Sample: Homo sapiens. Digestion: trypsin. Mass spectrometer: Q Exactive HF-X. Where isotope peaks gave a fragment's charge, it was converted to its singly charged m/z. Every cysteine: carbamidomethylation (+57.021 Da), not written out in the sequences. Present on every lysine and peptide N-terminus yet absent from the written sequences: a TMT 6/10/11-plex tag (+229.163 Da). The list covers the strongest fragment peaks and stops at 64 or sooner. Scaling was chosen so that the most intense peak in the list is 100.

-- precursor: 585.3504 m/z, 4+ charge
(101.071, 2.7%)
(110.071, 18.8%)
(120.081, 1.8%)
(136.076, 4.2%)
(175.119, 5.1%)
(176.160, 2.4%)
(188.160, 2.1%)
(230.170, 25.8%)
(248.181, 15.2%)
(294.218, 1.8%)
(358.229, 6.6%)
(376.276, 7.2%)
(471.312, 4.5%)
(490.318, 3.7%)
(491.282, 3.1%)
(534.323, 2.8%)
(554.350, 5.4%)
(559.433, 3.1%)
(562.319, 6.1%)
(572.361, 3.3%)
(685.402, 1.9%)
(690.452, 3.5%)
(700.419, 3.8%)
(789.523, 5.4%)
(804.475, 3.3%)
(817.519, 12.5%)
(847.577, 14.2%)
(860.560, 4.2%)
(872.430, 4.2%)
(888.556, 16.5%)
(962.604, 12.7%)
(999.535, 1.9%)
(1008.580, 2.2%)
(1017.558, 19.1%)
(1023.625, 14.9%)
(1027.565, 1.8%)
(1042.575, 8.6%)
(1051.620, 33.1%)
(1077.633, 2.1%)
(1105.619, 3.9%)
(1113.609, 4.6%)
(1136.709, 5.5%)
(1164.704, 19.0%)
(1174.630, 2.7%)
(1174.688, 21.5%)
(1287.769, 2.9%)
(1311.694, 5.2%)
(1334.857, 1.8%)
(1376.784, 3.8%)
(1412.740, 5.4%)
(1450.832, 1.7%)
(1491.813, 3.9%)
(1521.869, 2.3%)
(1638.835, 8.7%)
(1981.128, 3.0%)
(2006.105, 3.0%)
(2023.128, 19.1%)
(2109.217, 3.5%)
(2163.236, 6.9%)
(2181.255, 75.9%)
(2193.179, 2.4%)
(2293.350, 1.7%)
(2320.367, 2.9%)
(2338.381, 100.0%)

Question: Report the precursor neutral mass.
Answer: M = (m/z − 1.00728) × 4 = 2337.372 Da.

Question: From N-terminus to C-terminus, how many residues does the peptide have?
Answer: 12 amino acid residues.

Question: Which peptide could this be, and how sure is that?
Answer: KTEAYLPDDKNK
Match probability: 99%

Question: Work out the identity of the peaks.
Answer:
Y immonium	136.076
intact tag	230.170
b1++	294.218
y1	376.276
y2	490.318
a1	559.433
a3	789.523
b3	817.519
y3	847.577
a4	860.560
b4	888.556
y4	962.604
a5	1023.625
b5	1051.620
y5	1077.633
a6	1136.709
b6	1164.704
y6	1174.688
y7	1287.769
b8	1376.784
y8	1450.832
b9	1491.813
y9	1521.869
precursor	2338.381

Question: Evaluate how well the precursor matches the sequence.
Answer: The theoretical value, m/z 585.3502, yields a relative error of +0.4 ppm.

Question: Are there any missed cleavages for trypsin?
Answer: Number missed: 2, directly after K1 and K10.

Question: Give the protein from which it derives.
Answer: Protein transport protein Sec16A (SEC16A, O15027), residues 2118 to 2129.